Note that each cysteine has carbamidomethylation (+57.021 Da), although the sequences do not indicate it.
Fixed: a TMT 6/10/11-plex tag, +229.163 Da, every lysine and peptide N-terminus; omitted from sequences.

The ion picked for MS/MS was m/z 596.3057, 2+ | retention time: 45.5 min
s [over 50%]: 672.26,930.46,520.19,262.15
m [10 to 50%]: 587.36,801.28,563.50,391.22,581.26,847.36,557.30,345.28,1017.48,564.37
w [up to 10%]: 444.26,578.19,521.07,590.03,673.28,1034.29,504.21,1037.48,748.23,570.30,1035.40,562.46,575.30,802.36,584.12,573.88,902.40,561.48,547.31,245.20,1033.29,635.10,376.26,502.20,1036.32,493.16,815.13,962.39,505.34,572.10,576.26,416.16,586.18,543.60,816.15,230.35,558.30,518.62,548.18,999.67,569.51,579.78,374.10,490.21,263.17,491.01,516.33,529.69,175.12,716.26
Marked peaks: 672.26: b4; 930.46: b6; 520.19: y4; 262.15: y2; 587.36: precursor-H2O²⁺; 801.28: b5; 391.22: y3; 847.36: y7; 557.30: b3; 345.28: b1; 1017.48: b7; 444.26: b2; 521.07: y4 13C; 673.28: b4 13C; 748.23: y6; 802.36: b5 13C; 902.40: a6; 245.20: y2-NH3; 502.20: y4-H2O; 416.16: a2; 558.30: b3 13C; 374.10: y3-NH3; 175.12: y1
Best match: DVLDEESR (0.99)
Modified residues: only the fixed ones | Chemical formula: C46[13C]4H83N12[15N]O20 | Monoisotopic mass: 1190.5982 Da | Mass error: -1.1 ppm | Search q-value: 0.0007 | From protein: Sorting nexin-16 (Snx16, Q8C080) | Location: 306-313

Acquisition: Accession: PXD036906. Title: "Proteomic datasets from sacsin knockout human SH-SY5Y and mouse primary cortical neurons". The sample was prepared from Mus musculus. Digestion was done with trypsin. Dissociation method: CID. Fragment m/z values are accurate only to about 0.5.